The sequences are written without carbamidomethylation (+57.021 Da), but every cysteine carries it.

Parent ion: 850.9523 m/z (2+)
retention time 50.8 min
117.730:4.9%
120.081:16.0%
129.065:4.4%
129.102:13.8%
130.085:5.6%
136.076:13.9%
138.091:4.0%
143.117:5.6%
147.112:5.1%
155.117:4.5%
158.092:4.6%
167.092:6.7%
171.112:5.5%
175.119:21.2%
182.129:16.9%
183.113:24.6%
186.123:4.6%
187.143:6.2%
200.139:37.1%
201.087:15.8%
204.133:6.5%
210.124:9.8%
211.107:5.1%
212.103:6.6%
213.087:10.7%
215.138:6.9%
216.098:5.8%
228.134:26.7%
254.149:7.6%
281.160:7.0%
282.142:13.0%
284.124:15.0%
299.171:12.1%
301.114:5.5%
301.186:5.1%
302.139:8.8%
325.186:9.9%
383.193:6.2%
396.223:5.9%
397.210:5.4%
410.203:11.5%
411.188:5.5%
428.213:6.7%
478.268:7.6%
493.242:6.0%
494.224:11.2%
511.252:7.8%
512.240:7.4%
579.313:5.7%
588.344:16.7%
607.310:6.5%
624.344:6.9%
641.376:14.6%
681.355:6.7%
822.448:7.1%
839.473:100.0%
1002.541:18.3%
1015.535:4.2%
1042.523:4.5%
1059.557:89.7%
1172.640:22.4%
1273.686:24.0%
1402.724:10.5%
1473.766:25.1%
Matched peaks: 175.119 [y1], 641.376 [y6], 839.473 [y8], 1002.541 [y9], 1059.557 [y10], 1172.640 [y11], 1273.686 [y12], 1402.724 [y13], 1473.766 [y14], 228.134 [b2], 299.171 [b3], 428.213 [b4], 158.092 [y1-NH3], 822.448 [y8-NH3], 210.124 [b2-H2O], 211.107 [b2-NH3], 281.160 [b3-H2O], 282.142 [b3-NH3], 410.203 [b4-H2O], 411.188 [b4-NH3], 511.252 [b5-H2O], 681.355 [b7-H2O], 1042.523 [b10-H2O], 200.139 [a2], 143.117 [VA-CO internal], 171.112 [VA internal], 187.143 [TI-CO internal], 201.087 [AE internal], 212.103 [PN internal], 215.138 [TI internal], 325.186 [PNL internal], 396.223 [PNLA internal], 136.076 [imm Y]
Possible sequences: {"QVAETIGYPTPNLAAR": "99%"}
Modified residues: none
Chemical formula: C75H121N21O24
Share of listed intensity explained: 69%
Backbone bonds with an ion: 9 of 15
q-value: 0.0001
Organism: Escherichia coli
Precursor neutral mass: 1699.890 Da

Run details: Organism of origin: Escherichia coli. Proteins were cut into peptides with trypsin. Spectra were recorded on Q Exactive using HCD fragmentation.